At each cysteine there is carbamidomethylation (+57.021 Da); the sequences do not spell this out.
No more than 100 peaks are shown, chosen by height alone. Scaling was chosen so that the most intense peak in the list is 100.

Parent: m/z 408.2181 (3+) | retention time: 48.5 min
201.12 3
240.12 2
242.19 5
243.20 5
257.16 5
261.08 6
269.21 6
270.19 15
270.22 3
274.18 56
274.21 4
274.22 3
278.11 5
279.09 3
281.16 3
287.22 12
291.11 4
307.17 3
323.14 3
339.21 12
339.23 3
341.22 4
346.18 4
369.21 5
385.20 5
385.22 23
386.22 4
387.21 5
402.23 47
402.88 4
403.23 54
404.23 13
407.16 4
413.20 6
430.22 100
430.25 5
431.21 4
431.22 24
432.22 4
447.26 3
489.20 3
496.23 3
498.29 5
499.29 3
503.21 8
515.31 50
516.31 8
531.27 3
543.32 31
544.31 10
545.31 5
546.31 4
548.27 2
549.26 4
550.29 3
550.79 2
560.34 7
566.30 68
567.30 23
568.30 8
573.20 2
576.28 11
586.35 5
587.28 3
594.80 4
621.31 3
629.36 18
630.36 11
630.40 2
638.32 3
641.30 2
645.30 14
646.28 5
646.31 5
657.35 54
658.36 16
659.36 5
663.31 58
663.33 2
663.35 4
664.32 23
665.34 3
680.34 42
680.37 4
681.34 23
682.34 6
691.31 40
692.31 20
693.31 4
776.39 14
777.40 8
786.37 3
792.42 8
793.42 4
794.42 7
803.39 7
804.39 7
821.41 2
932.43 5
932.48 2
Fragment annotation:
m/z 274.18: y2 +VR
m/z 403.23: y3 +E
m/z 566.30: y4 +Y
m/z 680.34: y5 +N
m/z 270.19: b2 +RI
m/z 430.22: b3 +C
m/z 543.32: b4 +L
m/z 657.35: b5 +N
m/z 257.16: y2-NH3
m/z 385.22: y3-H2O
m/z 549.26: y4-NH3
m/z 663.31: y5-NH3
m/z 776.39: y6-NH3
m/z 413.20: b3-NH3
m/z 803.39: b6-NH3
m/z 932.43: b7-NH3
m/z 402.23: a3
m/z 515.31: a4
m/z 629.36: a5
m/z 387.21: int ICL
m/z 407.16: int NYE
m/z 386.22: y3-H2O isotope
m/z 431.22: b3 isotope
m/z 516.31: a4 isotope
m/z 567.30: y4 isotope
m/z 568.30: y4 2nd isotope
m/z 630.36: a5 isotope
m/z 658.36: b5 isotope
m/z 659.36: b5 2nd isotope
m/z 664.32: y5-NH3 isotope
m/z 681.34: y5 isotope
m/z 682.34: y5 2nd isotope
m/z 777.40: y6-NH3 isotope
m/z 804.39: b6-NH3 isotope
Proposed sequence: RICLNYEVR
P(correct): 0.99
PTMs: only the fixed ones
Mass error: +3.0 ppm
Cleavages seen: 6 of 8
Termini: one end was not made by the enzyme
Residues the ladder does not order: R1-I2, V8-R9

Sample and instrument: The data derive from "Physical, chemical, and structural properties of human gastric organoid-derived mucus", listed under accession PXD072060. Species listed for the study: Homo sapiens and Sus scrofa domesticus. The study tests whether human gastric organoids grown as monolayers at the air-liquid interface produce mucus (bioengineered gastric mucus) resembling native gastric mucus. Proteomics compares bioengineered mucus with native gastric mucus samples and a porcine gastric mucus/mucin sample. Digest: trypsin. Analysis was carried out on Bruker Daltonics timsTOF series.